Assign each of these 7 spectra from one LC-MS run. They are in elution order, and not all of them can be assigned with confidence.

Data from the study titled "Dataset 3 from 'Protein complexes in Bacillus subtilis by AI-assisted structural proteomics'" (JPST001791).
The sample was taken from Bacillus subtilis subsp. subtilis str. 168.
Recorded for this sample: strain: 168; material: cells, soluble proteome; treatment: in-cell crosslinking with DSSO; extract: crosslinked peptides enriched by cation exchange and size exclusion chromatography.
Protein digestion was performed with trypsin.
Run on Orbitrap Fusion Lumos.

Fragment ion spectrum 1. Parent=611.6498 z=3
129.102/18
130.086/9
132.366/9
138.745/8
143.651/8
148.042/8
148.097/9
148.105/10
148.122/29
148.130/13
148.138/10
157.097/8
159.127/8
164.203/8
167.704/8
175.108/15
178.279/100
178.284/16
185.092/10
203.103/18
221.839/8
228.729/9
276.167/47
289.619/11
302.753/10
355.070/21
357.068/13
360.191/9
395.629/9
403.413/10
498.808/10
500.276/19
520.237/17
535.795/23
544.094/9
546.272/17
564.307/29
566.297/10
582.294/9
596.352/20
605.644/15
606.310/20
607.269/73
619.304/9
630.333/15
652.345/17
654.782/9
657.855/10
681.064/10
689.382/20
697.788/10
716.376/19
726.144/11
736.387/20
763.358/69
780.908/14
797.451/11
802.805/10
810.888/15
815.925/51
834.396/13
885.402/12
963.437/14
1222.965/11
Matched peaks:
mz,ion
276.17,y2
520.24,y4
607.27,y5
763.36,y7
834.40,y8
963.44,y9
546.27,y10++
652.35,y12++
716.38,y13++
815.93,y15++
203.10,b2
500.28,b9++
535.80,b10++
564.31,b11++
185.09,b2-H2O
175.11,a2
605.64,parent-H2O+++
129.10,internal GV-CO
157.10,internal GV
Call: TTAQQVLKEAGVSEDTR
Confidence: secure
Also possible: none close

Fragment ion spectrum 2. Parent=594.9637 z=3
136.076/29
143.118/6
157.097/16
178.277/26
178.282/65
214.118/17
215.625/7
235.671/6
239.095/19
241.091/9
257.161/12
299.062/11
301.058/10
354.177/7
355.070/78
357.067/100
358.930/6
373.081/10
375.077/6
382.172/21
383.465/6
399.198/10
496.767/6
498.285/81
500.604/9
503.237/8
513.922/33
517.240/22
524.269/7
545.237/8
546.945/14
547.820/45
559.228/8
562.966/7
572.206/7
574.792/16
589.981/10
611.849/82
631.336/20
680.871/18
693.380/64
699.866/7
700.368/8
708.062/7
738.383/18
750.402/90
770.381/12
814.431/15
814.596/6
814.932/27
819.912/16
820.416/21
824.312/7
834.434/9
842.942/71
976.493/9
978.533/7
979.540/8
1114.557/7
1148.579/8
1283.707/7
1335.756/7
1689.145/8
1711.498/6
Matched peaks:
mz,ion
976.49,y9
524.27,y10++
1148.58,y11
574.79,y11++
631.34,y12++
680.87,y13++
738.38,y14++
819.91,y15++
546.95,y15+++
136.08,immonium Y
820.42,y15++ isotope
Call: SGYDVITASDGEEALKK
Confidence: probable
Also possible: none close

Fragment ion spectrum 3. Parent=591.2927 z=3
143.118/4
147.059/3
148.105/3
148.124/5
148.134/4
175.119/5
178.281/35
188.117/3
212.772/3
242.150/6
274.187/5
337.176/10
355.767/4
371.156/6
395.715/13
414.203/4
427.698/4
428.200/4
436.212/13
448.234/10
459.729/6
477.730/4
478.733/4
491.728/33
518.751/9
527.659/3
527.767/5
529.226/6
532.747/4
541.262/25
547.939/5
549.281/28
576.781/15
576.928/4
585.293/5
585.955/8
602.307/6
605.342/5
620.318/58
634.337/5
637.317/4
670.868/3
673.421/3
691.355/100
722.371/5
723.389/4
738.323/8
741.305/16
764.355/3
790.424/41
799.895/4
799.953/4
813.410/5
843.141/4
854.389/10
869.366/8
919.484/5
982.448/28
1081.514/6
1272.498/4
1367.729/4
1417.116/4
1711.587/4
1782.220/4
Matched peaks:
mz,ion
175.12,y1
274.19,y2
448.23,y3
549.28,y4
620.32,y5
691.36,y6
790.42,y7
395.72,y7++
529.23,b4
741.31,b6
371.16,b6++
854.39,b7
427.70,b7++
982.45,b8
491.73,b8++
1081.51,b9
541.26,b9++
576.78,b10++
602.31,y5-H2O
337.18,y6-H2O++
532.75,b9-NH3++
585.29,parent-H2O+++
242.15,internal LQ
428.20,b7++ isotope
Call: IMHM[+15.9949]PDLQVAATC[+71.0371]VR
Confidence: uncertain
Also possible: IM[+15.9949]HMPDLQVAATC[+71.0371]VR, outside chance
Too few site-determining ions to place the modification firmly.

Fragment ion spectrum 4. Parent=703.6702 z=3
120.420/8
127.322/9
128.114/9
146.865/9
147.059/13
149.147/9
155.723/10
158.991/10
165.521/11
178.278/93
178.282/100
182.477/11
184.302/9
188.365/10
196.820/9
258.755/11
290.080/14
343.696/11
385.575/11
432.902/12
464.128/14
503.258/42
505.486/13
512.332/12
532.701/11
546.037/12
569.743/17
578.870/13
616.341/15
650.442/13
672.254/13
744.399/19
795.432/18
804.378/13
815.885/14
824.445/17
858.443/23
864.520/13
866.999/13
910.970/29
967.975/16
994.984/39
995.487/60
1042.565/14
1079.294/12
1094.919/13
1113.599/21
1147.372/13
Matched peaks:
mz,ion
503.26,y5
616.34,y6
744.40,y7
858.44,y8
1042.57,y10
1113.60,y11
967.98,y18++
290.08,b2
464.13,b3
569.74,b10++
147.06,a1
Call: C[+71.0371]DC[+71.0371]GPQLHAALNQIAAEGR
Confidence: probable
Also possible: none close

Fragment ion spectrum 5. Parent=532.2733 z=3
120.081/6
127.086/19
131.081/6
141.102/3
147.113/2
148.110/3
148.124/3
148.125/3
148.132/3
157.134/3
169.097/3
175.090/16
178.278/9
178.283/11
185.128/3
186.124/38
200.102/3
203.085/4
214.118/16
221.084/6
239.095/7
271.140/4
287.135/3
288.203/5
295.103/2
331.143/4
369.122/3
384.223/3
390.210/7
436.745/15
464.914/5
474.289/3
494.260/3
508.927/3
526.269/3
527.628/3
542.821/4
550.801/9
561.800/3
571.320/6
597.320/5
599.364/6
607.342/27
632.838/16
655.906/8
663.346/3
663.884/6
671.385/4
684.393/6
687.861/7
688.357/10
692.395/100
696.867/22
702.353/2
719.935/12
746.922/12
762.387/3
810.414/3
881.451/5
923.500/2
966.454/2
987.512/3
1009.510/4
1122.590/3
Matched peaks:
mz,ion
147.11,y1
663.35,y5
810.41,y6
881.45,y7
1009.51,y8
1122.59,y9
561.80,y9++
597.32,y10++
632.84,y11++
696.87,y12++
464.91,y12+++
762.39,y13++
203.09,b2
331.14,b3
687.86,y12-H2O++
688.36,y12-NH3++
175.09,a2
526.27,parent-H2O+++
271.14,internal QAA
384.22,internal QAAL
120.08,immonium F
Call: AMQAALQAFDSWKK
Confidence: secure
Also possible: none close

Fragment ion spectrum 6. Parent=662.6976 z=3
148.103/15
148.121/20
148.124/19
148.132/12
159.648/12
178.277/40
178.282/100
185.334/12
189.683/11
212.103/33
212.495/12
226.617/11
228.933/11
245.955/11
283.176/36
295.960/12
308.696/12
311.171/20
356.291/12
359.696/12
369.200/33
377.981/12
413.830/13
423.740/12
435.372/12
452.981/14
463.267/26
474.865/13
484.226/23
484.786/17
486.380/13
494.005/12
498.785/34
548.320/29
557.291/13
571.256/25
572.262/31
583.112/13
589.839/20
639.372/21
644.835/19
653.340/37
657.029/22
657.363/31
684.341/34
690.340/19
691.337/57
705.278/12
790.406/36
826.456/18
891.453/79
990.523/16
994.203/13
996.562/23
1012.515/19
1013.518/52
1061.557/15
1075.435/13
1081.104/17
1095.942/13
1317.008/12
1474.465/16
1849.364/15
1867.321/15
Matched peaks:
mz,ion
691.34,y6
790.41,y7
891.45,y8
990.52,y9
1061.56,y10
826.46,b7
463.27,b8++
996.56,b9
498.79,b9++
548.32,b10++
589.84,b11-H2O++
639.37,b12-H2O++
Call: YRPQAPIVAVTVNDSISR
Confidence: probable
Also possible: none close

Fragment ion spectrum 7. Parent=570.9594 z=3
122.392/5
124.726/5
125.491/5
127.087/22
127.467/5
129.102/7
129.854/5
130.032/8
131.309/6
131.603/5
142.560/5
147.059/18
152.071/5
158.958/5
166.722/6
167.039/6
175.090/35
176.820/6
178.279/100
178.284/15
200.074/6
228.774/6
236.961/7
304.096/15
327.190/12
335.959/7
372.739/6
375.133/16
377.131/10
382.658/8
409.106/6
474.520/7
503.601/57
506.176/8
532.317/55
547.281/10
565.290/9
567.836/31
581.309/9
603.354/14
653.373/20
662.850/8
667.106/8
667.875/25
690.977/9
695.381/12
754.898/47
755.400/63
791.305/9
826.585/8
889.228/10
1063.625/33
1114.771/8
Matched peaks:
mz,ion
653.37,y5
327.19,y5++
1063.63,y9
532.32,y9++
567.84,y10++
603.35,y11++
667.88,y12++
754.90,y13++
503.60,y13+++
547.28,y14+++
377.13,b3
506.18,b4
175.09,a2
565.29,parent-NH3+++
375.13,internal C[+71.0371]EA
755.40,y13++ isotope
Call: AMC[+71.0371]EAAPSIIHLLDR
Confidence: probable
Also possible: none close